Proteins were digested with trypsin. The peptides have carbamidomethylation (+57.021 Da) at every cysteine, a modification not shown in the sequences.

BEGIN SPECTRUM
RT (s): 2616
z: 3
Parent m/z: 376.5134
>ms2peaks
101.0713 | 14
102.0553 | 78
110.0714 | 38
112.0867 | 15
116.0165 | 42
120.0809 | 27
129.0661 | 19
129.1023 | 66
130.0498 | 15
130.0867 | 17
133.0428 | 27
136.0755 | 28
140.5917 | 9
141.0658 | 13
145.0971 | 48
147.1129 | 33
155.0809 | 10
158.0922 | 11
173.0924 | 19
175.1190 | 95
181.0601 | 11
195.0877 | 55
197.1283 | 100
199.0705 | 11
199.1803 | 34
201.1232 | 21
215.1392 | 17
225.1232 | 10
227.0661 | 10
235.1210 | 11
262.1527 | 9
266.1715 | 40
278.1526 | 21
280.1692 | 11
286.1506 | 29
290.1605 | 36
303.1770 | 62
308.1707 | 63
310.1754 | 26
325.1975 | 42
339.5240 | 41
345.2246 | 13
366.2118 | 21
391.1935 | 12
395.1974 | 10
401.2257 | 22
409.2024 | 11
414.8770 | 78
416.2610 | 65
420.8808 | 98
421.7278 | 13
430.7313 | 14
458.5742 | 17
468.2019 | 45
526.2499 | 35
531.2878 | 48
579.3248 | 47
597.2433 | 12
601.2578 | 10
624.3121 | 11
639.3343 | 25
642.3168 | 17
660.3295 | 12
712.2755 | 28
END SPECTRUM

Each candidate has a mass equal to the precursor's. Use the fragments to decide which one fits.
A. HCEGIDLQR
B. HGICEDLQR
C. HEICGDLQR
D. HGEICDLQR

Result: B, HGICEDLQR.

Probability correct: 0.99
Fragment assignments: 101.0713 -> immonium Q, 102.0553 -> immonium E, 110.0714 -> immonium H, 112.0867 -> immonium R-NH3, 133.0428 -> immonium C(cam), 158.0922 -> y(1)-NH3, 175.1190 -> y(1), 195.0877 -> b(2), 286.1506 -> y(2)-NH3, 290.1605 -> b(3)-H2O, 303.1770 -> y(2), 308.1707 -> b(3), 416.2610 -> y(3), 468.2019 -> b(4), 531.2878 -> y(4), 597.2433 -> b(5), 642.3168 -> y(5)-H2O, 660.3295 -> y(5), 712.2755 -> b(6)